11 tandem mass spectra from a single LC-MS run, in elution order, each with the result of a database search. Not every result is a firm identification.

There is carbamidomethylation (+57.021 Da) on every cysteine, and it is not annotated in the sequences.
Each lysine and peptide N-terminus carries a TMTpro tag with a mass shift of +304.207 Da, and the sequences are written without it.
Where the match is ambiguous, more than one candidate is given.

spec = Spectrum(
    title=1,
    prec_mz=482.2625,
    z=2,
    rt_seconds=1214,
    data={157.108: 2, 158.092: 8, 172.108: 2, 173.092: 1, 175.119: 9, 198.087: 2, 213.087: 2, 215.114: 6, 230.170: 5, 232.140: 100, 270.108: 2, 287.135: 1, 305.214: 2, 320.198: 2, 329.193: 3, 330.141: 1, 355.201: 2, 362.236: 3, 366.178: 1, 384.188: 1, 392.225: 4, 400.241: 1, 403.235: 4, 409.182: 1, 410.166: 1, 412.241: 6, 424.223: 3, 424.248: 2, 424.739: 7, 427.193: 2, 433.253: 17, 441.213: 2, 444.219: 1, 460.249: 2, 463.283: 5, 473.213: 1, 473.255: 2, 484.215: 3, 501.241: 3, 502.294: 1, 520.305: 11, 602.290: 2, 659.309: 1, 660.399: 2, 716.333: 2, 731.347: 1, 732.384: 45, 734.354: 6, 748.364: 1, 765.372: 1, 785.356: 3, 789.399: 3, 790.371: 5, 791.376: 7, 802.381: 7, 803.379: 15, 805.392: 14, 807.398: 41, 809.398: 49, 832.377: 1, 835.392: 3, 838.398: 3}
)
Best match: GTGPDGR
Match probability: 0.95
Runners-up: none in contention
Species: Homo sapiens
Order not shown by the fragments: P4-D5
Matched peaks: 175.119 y1, 232.140 y2, 444.219 y4, 501.241 y5, 602.290 y6, 362.236 b1, 463.283 b2, 520.305 b3, 732.384 b5, 789.399 b6, 157.108 y1-H2O, 158.092 y1-NH3, 215.114 y2-NH3, 330.141 y3-NH3, 427.193 y4-NH3, 484.215 y5-NH3, 502.294 b3-H2O, 473.255 prec-H2O 2+, 213.087 internal PD, 270.108 internal GPD, 305.214 tag ion

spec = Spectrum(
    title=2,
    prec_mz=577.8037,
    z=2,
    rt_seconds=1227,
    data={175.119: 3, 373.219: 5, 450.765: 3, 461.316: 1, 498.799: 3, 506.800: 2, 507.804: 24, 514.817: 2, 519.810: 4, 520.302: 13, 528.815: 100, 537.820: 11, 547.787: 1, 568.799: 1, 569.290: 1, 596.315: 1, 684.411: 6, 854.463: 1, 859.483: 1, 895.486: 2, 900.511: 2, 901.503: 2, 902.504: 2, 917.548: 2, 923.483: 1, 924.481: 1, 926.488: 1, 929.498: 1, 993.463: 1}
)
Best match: RGPS(ph)PTR
Match probability: 0.90
Runners-up: none in contention
Species: Homo sapiens
Order not shown by the fragments: G2-S4, P5-T6
Matched peaks: 175.119 y1, 373.219 y3, 461.316 b1, 596.315 y6-H3PO4, 684.411 b4-H3PO4, 528.815 prec-H3PO4 2+, 568.799 prec-H2O 2+, 569.290 prec-NH3 2+

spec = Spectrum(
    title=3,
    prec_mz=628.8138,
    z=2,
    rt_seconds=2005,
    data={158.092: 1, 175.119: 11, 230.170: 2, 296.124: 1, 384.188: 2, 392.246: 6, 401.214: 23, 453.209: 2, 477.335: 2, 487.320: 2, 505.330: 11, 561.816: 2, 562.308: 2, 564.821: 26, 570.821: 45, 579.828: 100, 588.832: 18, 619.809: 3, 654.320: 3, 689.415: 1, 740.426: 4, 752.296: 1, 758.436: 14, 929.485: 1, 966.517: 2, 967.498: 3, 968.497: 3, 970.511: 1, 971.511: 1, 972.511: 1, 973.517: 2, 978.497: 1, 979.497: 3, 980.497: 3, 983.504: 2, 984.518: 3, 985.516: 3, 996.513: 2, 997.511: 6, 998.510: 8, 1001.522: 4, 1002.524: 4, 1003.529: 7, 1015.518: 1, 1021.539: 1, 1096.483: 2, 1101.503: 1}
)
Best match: SLPSS(ph)PER
Match probability: 0.99
Runners-up: none in contention
Species: Homo sapiens
Order not shown by the fragments: P3-S4, P6-E7
Matched peaks: 175.119 y1, 401.214 y3, 752.296 y6, 392.246 b1, 505.330 b2, 689.415 b4, 158.092 y1-NH3, 384.188 y3-NH3, 654.320 y6-H3PO4, 487.320 b2-H2O, 758.436 b5-H3PO4, 477.335 a2, 579.828 prec-H3PO4 2+, 619.809 prec-H2O 2+

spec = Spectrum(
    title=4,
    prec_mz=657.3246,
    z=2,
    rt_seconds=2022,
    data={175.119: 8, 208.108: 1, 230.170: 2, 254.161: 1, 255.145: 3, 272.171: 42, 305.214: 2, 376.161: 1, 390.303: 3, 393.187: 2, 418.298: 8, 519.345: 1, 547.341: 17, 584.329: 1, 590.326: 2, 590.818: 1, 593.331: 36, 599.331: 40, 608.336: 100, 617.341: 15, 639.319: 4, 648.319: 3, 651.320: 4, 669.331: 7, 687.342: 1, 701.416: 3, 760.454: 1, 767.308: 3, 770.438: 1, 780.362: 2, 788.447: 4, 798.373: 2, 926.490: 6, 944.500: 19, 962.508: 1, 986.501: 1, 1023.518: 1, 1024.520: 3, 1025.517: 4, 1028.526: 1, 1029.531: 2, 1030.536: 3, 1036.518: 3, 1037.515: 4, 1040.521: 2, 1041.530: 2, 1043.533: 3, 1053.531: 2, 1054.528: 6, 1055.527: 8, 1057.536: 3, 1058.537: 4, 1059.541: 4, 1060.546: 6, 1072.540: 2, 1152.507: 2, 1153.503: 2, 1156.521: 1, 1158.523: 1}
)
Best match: IEPGSSS(ph)PR
Match probability: 0.98
Runners-up: none in contention
Species: Homo sapiens
Order not shown by the fragments: P3-G4, S6-S7
Matched peaks: 175.119 y1, 272.171 y2, 767.308 y7, 418.298 b1, 547.341 b2, 701.416 b4, 788.447 b5, 254.161 y2-H2O, 255.145 y2-NH3, 669.331 y7-H3PO4, 798.373 y8-H3PO4, 770.438 b5-H2O, 944.500 b7-H3PO4, 390.303 a1, 519.345 a2, 760.454 a5, 608.336 prec-H3PO4 2+, 648.319 prec-H2O 2+, 305.214 tag ion

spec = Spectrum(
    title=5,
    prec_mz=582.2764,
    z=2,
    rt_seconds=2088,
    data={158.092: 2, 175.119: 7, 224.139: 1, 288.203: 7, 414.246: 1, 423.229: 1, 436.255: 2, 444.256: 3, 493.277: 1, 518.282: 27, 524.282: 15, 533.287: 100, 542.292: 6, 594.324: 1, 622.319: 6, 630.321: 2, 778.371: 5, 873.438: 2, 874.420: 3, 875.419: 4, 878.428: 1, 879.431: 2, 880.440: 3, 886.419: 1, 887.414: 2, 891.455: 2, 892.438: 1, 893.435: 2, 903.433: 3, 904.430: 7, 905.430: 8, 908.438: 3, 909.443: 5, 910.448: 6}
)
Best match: MGESS(ph)LR
Match probability: 0.65
Runners-up: MGES(ph)SLR 0.30
Same sequence; the site is what is uncertain.
Matched peaks (first sequence): 175.119 y1, 288.203 y2, 436.255 b1, 493.277 b2, 622.319 b3, 158.092 y1-NH3, 444.256 y4-H3PO4, 630.321 y6-H3PO4, 778.371 b5-H3PO4, 891.455 b6-H3PO4, 594.324 a3, 533.287 prec-H3PO4 2+

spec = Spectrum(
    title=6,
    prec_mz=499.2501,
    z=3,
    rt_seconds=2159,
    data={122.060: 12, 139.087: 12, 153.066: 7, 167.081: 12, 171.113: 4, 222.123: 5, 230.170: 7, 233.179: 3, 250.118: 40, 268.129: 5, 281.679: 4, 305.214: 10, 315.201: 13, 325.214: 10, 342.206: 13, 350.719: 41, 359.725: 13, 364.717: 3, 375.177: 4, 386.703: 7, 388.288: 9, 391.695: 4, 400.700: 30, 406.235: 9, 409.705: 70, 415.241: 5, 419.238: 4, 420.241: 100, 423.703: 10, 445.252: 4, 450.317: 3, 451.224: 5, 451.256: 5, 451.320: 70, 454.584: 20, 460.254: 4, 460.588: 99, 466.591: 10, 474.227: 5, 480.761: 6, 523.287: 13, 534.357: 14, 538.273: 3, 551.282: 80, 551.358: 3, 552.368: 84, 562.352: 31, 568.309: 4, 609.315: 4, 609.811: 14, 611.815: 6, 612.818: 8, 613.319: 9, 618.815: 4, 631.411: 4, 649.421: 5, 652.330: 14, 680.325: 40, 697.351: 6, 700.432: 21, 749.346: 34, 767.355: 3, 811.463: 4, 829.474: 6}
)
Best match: DMES(ph)PTK
Match probability: 0.99
Runners-up: none in contention
Species: Homo sapiens
Order not shown by the fragments: none
Matched peaks: 451.320 y1, 552.368 y2, 649.421 y3, 325.214 y3 2+, 420.241 b1, 551.282 b2, 680.325 b3, 534.357 y2-H2O, 631.411 y3-H2O, 359.725 y4-H3PO4 2+, 749.346 b4-H3PO4, 523.287 a2, 652.330 a3, 466.591 prec-H3PO4 3+, 305.214 tag ion

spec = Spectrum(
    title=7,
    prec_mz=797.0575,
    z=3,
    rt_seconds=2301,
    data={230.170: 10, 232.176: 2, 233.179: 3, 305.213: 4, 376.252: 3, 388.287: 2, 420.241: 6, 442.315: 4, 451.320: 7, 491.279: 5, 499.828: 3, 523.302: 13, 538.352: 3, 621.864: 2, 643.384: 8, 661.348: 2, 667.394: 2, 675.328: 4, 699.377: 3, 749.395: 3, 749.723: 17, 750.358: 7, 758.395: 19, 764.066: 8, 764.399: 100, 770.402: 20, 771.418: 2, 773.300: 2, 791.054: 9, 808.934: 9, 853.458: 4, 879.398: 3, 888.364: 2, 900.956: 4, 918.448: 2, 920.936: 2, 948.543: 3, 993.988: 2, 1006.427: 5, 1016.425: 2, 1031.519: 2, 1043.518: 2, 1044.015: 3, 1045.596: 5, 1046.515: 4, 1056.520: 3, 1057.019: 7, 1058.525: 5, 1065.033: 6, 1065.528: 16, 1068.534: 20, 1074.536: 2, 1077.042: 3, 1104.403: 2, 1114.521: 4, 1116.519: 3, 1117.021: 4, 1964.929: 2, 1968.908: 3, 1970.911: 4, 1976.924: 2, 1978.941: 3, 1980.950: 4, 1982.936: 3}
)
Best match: DQSDETS(ph)EDDKK
Match probability: 0.60
Runners-up: DQSDET(ph)SEDDKK 0.30
Same sequence; the site is what is uncertain.
Species: Homo sapiens
Matched peaks (first sequence): 451.320 y1, 442.315 y2 2+, 499.828 y3 2+, 621.864 y5 2+, 420.241 b1, 750.358 b4, 879.398 b5, 771.418 y8-H3PO4 2+, 920.936 b11-H3PO4 2+, 764.399 prec-H3PO4 3+, 791.054 prec-H2O 3+, 305.213 tag ion
Probably mixed in: ADS(ph)DSEDKGEESK [z=3] - 491.279 b2, 538.352 y2, 667.394 y3, 773.300 b4, 853.458 y5, 1104.403 b7

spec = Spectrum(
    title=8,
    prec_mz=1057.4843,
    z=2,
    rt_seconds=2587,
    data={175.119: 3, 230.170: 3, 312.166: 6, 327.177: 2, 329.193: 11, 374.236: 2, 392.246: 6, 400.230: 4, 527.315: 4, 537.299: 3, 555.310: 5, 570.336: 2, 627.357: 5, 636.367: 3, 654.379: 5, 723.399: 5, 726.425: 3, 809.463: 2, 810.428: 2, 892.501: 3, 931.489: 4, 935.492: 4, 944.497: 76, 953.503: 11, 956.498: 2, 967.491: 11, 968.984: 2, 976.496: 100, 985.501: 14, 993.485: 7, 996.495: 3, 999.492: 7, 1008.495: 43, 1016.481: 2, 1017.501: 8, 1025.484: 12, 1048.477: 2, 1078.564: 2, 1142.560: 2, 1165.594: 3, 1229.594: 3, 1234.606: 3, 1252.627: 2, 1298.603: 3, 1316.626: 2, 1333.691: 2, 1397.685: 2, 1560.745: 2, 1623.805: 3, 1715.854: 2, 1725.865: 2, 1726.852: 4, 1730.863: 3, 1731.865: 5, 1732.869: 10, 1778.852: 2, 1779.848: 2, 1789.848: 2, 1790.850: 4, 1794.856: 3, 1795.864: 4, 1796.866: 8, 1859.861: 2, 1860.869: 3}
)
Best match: SYVS(ph)SGEM(ox)M(ox)VGGLAPGR
Match probability: 0.80
Runners-up: SYVSS(ph)GEM(ox)M(ox)VGGLAPGR 0.20
Same sequence; the site is what is uncertain.
Species: Homo sapiens
Matched peaks (first sequence): 175.119 y1, 329.193 y3, 400.230 y4, 570.336 y6, 627.357 y7, 726.425 y8, 392.246 b1, 555.310 b2, 654.379 b3, 312.166 y3-NH3, 809.463 y9-CH4SO, 956.498 y10-CH4SO, 1142.560 y12-CH4SO, 1229.594 y13-CH4SO, 537.299 b2-H2O, 636.367 b3-H2O, 723.399 b4-H3PO4, 810.428 b5-H3PO4, 996.495 b7-H3PO4, 527.315 a2, 1008.495 prec-H3PO4 2+, 1025.484 prec-CH4SO 2+, 1048.477 prec-H2O 2+

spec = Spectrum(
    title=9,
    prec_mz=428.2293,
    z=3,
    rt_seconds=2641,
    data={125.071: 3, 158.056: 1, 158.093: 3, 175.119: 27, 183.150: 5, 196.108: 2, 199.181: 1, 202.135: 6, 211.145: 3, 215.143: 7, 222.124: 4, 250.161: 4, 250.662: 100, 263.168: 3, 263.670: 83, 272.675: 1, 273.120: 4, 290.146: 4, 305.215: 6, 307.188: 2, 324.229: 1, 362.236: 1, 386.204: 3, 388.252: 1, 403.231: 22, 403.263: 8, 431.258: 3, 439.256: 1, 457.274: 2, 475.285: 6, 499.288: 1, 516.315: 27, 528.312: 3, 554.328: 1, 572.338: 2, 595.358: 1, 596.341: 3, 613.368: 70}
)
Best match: TS(ph)PPLLDR
Match probability: 0.60
Runners-up: T(ph)SPPLLDR 0.35
Same sequence; the site is what is uncertain.
Species: Homo sapiens
Matched peaks (first sequence): 175.119 y1, 290.146 y2, 403.231 y3, 516.315 y4, 613.368 y5, 307.188 y5 2+, 158.093 y1-NH3, 273.120 y2-NH3, 386.204 y3-NH3, 499.288 y4-NH3, 595.358 y5-H2O, 596.341 y5-NH3, 475.285 b2-H3PO4, 572.338 b3-H3PO4, 183.150 internal PL-CO, 211.145 internal PL, 324.229 internal PLL, 439.256 internal PLLD, 305.215 tag ion

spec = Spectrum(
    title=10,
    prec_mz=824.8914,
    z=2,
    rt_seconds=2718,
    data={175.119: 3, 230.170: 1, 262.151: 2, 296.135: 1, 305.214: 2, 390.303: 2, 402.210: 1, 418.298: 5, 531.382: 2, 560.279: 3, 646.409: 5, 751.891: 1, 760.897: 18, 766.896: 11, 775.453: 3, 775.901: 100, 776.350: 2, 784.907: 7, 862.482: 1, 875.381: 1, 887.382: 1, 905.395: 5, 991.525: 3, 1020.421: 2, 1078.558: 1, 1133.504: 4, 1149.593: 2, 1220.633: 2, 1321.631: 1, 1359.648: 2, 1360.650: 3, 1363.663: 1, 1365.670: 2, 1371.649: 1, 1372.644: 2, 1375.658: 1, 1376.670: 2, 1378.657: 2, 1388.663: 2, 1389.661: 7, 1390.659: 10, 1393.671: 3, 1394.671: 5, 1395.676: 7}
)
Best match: LLDESESAAS(ph)SR
Match probability: 0.95
Runners-up: LLDESESAASS(ph)R 0.05
Same sequence; the site is what is uncertain.
Species: Homo sapiens
Order not shown by the fragments: none
Matched peaks (first sequence): 175.119 y1, 262.151 y2, 418.298 b1, 531.382 b2, 646.409 b3, 775.453 b4, 862.482 b5, 991.525 b6, 1078.558 b7, 1149.593 b8, 1220.633 b9, 402.210 y4-H3PO4, 560.279 y6-H3PO4, 776.350 y8-H3PO4, 905.395 y9-H3PO4, 1020.421 y10-H3PO4, 1133.504 y11-H3PO4, 390.303 a1, 775.901 prec-H3PO4 2+, 305.214 tag ion

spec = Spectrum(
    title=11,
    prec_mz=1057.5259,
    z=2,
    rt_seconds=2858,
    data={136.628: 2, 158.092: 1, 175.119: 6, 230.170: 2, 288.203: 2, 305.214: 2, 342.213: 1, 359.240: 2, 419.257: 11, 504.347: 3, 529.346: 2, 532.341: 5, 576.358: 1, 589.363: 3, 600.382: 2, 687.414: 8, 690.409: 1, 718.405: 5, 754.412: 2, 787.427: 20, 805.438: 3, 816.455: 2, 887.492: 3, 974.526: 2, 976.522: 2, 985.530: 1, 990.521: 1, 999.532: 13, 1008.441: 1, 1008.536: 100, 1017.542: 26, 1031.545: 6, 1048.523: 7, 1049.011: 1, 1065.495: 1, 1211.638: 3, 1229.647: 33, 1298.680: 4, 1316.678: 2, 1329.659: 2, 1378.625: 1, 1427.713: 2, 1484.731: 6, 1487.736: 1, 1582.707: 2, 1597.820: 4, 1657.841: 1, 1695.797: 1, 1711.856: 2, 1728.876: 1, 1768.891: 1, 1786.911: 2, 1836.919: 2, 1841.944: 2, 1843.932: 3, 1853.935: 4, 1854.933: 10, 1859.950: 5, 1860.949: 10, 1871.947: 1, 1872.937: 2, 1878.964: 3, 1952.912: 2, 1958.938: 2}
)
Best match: NLGES(ph)PTGSAESAGIALR
Match probability: 0.98
Runners-up: none in contention
Species: Homo sapiens
Order not shown by the fragments: P6-T7, G14-I15
Matched peaks: 175.119 y1, 288.203 y2, 359.240 y3, 529.346 y5, 600.382 y6, 687.414 y7, 816.455 y8, 887.492 y9, 974.526 y10, 1031.545 y11, 1229.647 y13, 1582.707 y16, 1695.797 y17, 419.257 b1, 532.341 b2, 589.363 b3, 718.405 b4, 158.092 y1-NH3, 342.213 y3-NH3, 1211.638 y13-H2O, 1298.680 y14-H3PO4, 1378.625 y14-H2O, 1427.713 y15-H3PO4, 1484.731 y16-H3PO4, 1597.820 y17-H3PO4, 787.427 b5-H3PO4, 985.530 b7-H3PO4, 1065.495 b7-H2O, 1329.659 b11-H3PO4, 1487.736 b13-H3PO4, 1657.841 b15-H3PO4, 1728.876 b16-H3PO4, 1841.944 b17-H3PO4, 504.347 a2, 690.409 a4, 1008.536 prec-H3PO4 2+, 1048.523 prec-H2O 2+, 1049.011 prec-NH3 2+, 305.214 tag ion

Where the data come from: Species sampled: Homo sapiens. Experimental condition: run type: fraction series; extract: Fe-NTA phosphopeptide enrichment; fraction: 11. Digestion protease: trypsin. Data were collected with HCD fragmentation on Orbitrap Ascend.